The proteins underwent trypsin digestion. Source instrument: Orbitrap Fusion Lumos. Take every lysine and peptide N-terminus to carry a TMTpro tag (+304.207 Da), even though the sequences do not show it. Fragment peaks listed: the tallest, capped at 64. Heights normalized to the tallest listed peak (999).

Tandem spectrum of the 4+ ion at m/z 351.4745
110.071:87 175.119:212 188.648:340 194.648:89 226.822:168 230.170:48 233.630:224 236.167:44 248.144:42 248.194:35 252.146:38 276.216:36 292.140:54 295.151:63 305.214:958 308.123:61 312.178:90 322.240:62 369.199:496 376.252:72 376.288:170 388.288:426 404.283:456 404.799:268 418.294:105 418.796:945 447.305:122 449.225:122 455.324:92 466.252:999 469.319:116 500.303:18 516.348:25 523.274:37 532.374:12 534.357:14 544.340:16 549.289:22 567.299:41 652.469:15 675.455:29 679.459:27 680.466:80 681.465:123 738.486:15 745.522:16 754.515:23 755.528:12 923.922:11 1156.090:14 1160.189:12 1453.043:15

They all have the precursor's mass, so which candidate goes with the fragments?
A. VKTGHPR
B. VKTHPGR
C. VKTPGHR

Pick C, VKTPGHR. Matching the b and y ions to the spectrum gives 8 for A, 8 for B and 10 for C.

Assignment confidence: 0.99
Fragment annotation: 110.071 H immonium, 175.119 y1, 233.630 y4++, 292.140 internal PGH, 295.151 y2-NH3, 305.214 whole tag, 312.178 y2, 369.199 y3, 376.288 a1, 404.283 b1, 418.796 b2++, 449.225 y4-NH3, 466.252 y4, 469.319 b3++, 500.303 y6++, 516.348 internal KT-H2O, 534.357 internal KT, 549.289 y5-H2O, 567.299 y5